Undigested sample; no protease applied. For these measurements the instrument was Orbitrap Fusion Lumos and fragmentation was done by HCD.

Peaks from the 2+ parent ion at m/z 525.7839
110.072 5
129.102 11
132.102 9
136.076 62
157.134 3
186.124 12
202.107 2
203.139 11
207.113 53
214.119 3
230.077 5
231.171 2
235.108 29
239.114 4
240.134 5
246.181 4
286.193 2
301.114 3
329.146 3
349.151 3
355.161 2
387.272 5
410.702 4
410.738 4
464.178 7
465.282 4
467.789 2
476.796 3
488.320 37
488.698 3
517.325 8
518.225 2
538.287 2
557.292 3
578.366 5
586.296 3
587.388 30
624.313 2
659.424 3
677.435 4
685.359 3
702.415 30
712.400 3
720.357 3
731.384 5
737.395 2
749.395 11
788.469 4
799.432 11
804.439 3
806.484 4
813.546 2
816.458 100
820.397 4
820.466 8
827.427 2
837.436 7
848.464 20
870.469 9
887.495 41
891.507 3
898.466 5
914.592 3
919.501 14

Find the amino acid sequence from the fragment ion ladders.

The neutral mass of the precursor (m/z 525.7839, 2+) is 1049.553 Da.

y series, reading in from the C-terminus, initial value water plus a proton (19.018):
y1 132.102: +113.084 = L/I
y2 231.171: +99.069 = V
y3 387.272: +156.101 = R
y4 488.320: +101.048 = T
y5 587.388: +99.068 = V
y6 702.415: +115.027 = D
y7 816.458: +114.043 = N
y8 887.495: +71.037 = A
From the last y ion to the intact peptide (MH+): 163.07 = Y

Reading from the N-terminal end, the b series starts at a proton (1.007):
b2 235.108: +234.101 = maybe A + Y, or F + S, or H + P; order not shown
b3 349.151: +114.043 = N
b4 464.178: +115.027 = D
b(n) 820.397: +356.219 = a gap that this step does not resolve
How far from the last b ion to MH+ minus water? 212.15 = maybe L/I + V; order not shown

Peptide: YANDVTRVL | calculated mass: 1049.551 Da. The mass differences alone cannot distinguish L from I.

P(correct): 0.99
Interpreted peaks: y1 (132.10); Y immonium (136.08); a2 (207.11); int(ND) (230.08); y2 (231.17); b2 (235.11); int(AND) (301.11); int(NDV) (329.15); b3 (349.15); y3 (387.27); b7++ (410.70); b4 (464.18); y4 (488.32); y5 (587.39); y6 (702.42); y7-NH3 (799.43); y7 (816.46); b7 (820.40); y8-NH3 (870.47); y8 (887.50)